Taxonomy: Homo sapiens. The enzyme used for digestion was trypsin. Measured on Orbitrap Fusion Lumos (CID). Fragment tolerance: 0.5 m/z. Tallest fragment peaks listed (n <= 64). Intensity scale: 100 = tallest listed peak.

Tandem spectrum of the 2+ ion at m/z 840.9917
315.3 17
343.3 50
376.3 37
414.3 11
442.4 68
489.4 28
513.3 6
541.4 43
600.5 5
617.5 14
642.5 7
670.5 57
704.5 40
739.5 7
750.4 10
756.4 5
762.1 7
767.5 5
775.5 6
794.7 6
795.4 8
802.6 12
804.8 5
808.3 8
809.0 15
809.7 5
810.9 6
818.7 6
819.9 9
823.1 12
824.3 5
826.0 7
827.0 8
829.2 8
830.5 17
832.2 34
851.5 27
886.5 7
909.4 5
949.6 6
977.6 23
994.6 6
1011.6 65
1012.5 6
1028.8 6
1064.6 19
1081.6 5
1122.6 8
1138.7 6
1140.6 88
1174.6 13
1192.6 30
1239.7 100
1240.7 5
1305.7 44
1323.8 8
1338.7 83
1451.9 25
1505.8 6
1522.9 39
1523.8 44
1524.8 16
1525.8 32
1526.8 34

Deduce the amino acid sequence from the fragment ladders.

The precursor has m/z 840.9917 and charge 2+, which gives a neutral mass of 1679.969 Da.

y series, C-terminal residue first, counted from water plus a proton (19.018):
y1 376.3: +357.3 = K(+229.16)
y2 489.4: +113.1 = L/I
y3 617.5: +128.1 = Q
y4 704.5: +87.0 = S
y5 851.5: +147.0 = F
y6 1011.6: +160.1 = C(+57.02)
y7 1140.6: +129.0 = E
y8 1239.7: +99.1 = V
y9 1338.7: +99.0 = V
Subtracting the last y ion from MH+: 342.3 = L/I with the terminal +229.16

b series | from N-terminus | start H+ (1.007):
b1 343.3: +342.3 = L/I with the terminal +229.16
b2 442.4: +99.1 = V
b3 541.4: +99.0 = V
b4 670.5: +129.1 = E
b5 830.5: +160.0 = C(+57.02)
b6 977.6: +147.1 = F
b7 1064.6: +87.0 = S
b8 1192.6: +128.0 = Q
b9 1305.7: +113.1 = L/I
The last b ion falls 357.3 short of MH+ minus water, which corresponds to K(+229.16)

So the match is (+229.16)-LVVEC(+57.02)FSQLK(+229.16), and its mass works out to 1679.969 Da. The steps do not tell L from I, so the letters chosen there are not shown by the ladders.

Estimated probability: 0.99
What each peak is: 376.3 y1+, 489.4 y2+, 617.5 y3+, 704.5 y4+, 851.5 y5+, 1011.6 y6+, 1140.6 y7+, 1239.7 y8+, 1338.7 y9+, 343.3 b1+, 442.4 b2+, 541.4 b3+, 670.5 b4+, 830.5 b5+, 977.6 b6+, 1064.6 b7+, 1192.6 b8+, 1305.7 b9+, 600.5 y3-NH3+, 994.6 y6-NH3+, 1122.6 y7-H2O+, 1174.6 b8-H2O+, 315.3 a1+, 414.3 a2+, 513.3 a3+, 642.5 a4+, 802.6 a5+, 949.6 a6+, 832.2 precursor-H2O++, 1012.5 y6+ isotope, 1240.7 y8+ isotope